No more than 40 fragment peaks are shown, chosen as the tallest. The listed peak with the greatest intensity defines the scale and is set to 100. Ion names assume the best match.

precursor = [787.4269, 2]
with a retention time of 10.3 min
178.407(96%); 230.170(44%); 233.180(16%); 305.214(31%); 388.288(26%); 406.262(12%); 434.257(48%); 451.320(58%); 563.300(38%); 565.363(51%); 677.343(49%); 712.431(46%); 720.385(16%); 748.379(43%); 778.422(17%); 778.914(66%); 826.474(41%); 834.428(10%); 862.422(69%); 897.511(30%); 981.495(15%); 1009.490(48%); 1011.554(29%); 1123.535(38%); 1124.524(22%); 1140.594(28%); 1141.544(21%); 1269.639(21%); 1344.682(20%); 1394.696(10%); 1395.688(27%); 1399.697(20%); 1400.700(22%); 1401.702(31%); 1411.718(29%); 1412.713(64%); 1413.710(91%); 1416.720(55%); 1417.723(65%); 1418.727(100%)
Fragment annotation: {"305.214": "cleaved tag", "406.262": "a1", "434.257": "b1", "451.320": "y1", "563.300": "b2", "565.363": "y2", "677.343": "b3", "712.431": "y3", "720.385": "a4", "748.379": "b4", "778.422": "p-H2O++", "778.914": "p-NH3++", "826.474": "y4", "834.428": "a5", "862.422": "b5", "897.511": "y5", "981.495": "a6", "1009.490": "b6", "1011.554": "y6", "1123.535": "b7", "1140.594": "y7"}
Top candidate: (+304.21)-EENANFNK(+304.21) - 99%
Theoretical neutral mass: 1572.8393 Da
Precursor mass error: -0.0 ppm
Matched intensity: 50%
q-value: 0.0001
Taxon: Homo sapiens

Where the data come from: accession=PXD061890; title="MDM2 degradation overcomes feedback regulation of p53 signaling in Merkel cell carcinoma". Sample organism: Homo sapiens. Proteins were digested with trypsin. Instrument used: Orbitrap Fusion Lumos. Fragmentation used: HCD.